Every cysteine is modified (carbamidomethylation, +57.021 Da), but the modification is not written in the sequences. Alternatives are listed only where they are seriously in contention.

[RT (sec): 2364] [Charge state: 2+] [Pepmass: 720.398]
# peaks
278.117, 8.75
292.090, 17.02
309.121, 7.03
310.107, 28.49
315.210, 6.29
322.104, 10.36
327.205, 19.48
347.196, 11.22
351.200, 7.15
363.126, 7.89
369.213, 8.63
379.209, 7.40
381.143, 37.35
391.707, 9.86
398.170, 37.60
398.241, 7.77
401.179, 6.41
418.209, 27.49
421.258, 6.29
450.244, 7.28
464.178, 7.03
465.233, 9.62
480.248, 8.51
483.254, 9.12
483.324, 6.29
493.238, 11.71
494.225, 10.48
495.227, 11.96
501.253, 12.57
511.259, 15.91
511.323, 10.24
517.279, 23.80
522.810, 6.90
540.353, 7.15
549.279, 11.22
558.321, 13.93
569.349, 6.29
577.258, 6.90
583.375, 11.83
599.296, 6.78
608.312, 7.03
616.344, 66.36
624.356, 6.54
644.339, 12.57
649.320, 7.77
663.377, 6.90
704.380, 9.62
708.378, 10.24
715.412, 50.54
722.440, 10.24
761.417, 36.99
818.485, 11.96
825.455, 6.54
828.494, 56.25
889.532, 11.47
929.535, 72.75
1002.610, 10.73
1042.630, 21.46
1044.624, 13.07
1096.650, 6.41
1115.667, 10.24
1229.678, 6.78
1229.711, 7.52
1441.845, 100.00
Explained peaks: y(4) 418.209 | y(5) 517.279 | y(6) 616.344 | y(7) 715.412 | y(8) 828.494 | y(9) 929.535 | y(10) 1042.630 | y(13) 2+ 663.377 | b(4) 398.170 | b(5) 511.259 | y(4)-NH3 401.179 | y(11)-NH3 1096.650 | b(3)-H2O 309.121 | b(3)-NH3 310.107 | b(4)-NH3 381.143 | b(5)-H2O 493.238 | b(5)-NH3 494.225
Candidates:
1) NPDAITLVVVADGR, 0.99
Mods: none | Calculated monoisotopic mass: 1438.7780 Da | Share of listed intensity explained: 46% | Bond coverage: 8 of 13 | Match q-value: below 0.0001 | Protein: Host cell attachment protein (CCNA_02604, A0A0H3CAZ2) | Residues: 2-15 | Taxon: Caulobacter vibrioides

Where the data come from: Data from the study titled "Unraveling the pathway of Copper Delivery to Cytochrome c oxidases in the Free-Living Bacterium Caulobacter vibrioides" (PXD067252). Derived from Caulobacter vibrioides NA1000. Sample details: strain: NA1000; material: whole cells. Protease used: trypsin. For these measurements the instrument was timsTOF Pro.